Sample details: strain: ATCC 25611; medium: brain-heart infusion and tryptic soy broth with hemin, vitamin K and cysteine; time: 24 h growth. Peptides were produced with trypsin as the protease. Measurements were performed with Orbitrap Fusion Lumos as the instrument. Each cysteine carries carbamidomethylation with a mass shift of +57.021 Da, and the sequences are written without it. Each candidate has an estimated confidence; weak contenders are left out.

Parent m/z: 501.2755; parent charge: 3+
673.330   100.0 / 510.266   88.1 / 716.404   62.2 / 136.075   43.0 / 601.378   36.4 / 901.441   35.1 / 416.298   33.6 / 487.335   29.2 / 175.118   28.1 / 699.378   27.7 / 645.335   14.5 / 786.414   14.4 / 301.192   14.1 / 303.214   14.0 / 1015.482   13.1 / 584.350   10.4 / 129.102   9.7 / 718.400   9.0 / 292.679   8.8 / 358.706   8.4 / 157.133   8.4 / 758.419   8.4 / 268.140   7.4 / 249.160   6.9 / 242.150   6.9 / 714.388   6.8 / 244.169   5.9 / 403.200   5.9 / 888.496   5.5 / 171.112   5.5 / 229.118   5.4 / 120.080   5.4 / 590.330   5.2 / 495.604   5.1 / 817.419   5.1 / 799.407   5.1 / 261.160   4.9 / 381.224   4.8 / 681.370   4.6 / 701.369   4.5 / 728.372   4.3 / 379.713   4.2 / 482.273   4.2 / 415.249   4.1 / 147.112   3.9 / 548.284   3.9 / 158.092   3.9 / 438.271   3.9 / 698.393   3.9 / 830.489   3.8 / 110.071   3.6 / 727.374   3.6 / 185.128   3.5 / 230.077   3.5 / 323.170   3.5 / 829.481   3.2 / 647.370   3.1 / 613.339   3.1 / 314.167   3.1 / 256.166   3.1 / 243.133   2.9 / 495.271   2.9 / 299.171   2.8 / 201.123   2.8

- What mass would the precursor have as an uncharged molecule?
  Take the m/z, subtract 1.00728, multiply what remains by 3, and you get 1500.805 Da.

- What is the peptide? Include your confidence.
    (pyro)-QRIEYIDNALKR: 99%

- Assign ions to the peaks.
  y1 = 175.12, y2 = 303.21, y3 = 416.30, y4 = 487.34, y4 2+ = 244.17, y5 = 601.38, y5 2+ = 301.19, y6 = 716.40, y6 2+ = 358.71, y7 = 829.48, y7 2+ = 415.25, b2 = 268.14, b3 = 381.22, b4 = 510.27, b5 = 673.33, b6 = 786.41, b7 = 901.44, b8 = 1015.48, y1-NH3 = 158.09, y5-NH3 = 584.35, y5-NH3 2+ = 292.68, y6-H2O = 698.39, y6-NH3 = 699.38, a4 = 482.27, a5 = 645.34, a6 = 758.42, p-H2O 3+ = 495.27, p-NH3 3+ = 495.60, internal AL-CO = 157.13, internal AL = 185.13, internal ID-CO = 201.12, internal ID = 229.12, internal DN = 230.08, internal IE = 243.13, internal NAL = 299.17, imm. Y = 136.08

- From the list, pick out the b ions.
  b2, b3, b4, b5, b6, b7 and b8.